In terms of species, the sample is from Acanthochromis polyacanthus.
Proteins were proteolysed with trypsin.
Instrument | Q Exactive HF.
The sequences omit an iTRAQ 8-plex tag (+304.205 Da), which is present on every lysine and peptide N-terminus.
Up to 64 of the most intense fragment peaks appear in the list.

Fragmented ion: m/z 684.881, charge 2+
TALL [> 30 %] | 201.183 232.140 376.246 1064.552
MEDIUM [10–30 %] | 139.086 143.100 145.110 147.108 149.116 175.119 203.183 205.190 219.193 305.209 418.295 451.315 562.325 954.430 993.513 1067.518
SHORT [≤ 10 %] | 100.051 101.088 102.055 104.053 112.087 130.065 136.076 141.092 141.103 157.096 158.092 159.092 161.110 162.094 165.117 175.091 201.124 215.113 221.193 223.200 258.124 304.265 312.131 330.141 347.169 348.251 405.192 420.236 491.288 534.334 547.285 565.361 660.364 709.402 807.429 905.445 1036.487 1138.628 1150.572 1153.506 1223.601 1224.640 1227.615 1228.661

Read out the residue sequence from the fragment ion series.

The precursor sits at m/z 684.881 with charge 2+, so the neutral mass is 1367.747 Da.

y fragments, read from the C-terminus, starting with one water and one proton (19.018):
y1 175.119: +156.101 = R
y2 232.140: +57.021 = G
y3 347.169: +115.029 = D
y5 547.285: +200.116 = possibly L/I + S, or T + V (order not shown)
y6 660.364: +113.079 = L/I
y7 807.429: +147.065 = F
y8 993.513: +186.084 = W
From the last y ion to the whole peptide (MH+): 375.24 = A with the terminal +304.21

Reading from the N-terminal end, the b series starts at a proton (1.007):
b1 376.246: +375.239 = A with the terminal +304.21
b2 562.325: +186.079 = W
b3 709.402: +147.077 = F

Partial sequence: AWFL<200.116>DGR. Leu and Ile weigh the same, so both are written L.

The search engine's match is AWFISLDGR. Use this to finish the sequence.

Gap 200.116 -> SL (200.116)
Peptide mass: 1367.750 Da (calculated).

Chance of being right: 99%
Ions assigned: {"175.119": "y1 +R", "232.140": "y2 +G", "347.169": "y3 +D", "547.285": "y5 +SL", "660.364": "y6 +I", "807.429": "y7 +F", "993.513": "y8 +W", "376.246": "b1 +A", "562.325": "b2 +W", "709.402": "b3 +F", "158.092": "y1-NH3", "215.113": "y2-NH3", "330.141": "y3-NH3", "348.251": "a1", "534.334": "a2", "112.087": "immonium R-NH3", "159.092": "immonium W"}